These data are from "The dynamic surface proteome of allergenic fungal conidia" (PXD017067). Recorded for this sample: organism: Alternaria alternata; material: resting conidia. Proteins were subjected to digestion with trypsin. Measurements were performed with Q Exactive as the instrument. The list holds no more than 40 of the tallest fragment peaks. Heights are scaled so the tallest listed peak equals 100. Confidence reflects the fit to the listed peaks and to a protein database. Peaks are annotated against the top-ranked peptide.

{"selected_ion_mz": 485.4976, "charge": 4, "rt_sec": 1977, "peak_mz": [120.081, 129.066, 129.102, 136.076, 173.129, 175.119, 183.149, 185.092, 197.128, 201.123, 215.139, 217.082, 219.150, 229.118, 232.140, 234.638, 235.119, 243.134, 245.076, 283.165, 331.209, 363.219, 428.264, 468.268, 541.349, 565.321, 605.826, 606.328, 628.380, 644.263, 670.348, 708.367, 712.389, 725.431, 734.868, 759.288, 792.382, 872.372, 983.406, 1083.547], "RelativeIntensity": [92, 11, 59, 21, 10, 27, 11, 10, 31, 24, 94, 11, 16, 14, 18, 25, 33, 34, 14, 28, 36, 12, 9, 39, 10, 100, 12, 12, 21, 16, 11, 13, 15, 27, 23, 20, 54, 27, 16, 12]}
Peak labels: [(175.119, "y1 +R"), (232.140, "y2 +G"), (331.209, "y3 +V"), (468.268, "y4 +H"), (234.638, "y4 2+"), (565.321, "y5 +P"), (283.165, "y5 2+"), (712.389, "y6 +F"), (605.826, "y10 2+"), (670.348, "y11 2+ +E"), (734.868, "y12 2+ +E"), (792.382, "y13 2+ +D"), (243.134, "b2 +IE"), (215.139, "a2"), (201.123, "internal ID-CO"), (217.082, "internal DE-CO"), (229.118, "internal ID"), (235.119, "internal PH"), (245.076, "internal DE"), (120.081, "immonium F"), (606.328, "y10 2+ isotope")]
Interpretation: IEIDEENRDIFPHVGR - near certain
Chemical formula: C84H131N25O28
Precursor error: +0.9 ppm
Explained intensity: 67%
Neutral mass: 1937.961 Da
Specificity: one end was not made by the enzyme
Order taken from the database: I1-E2, N7-I10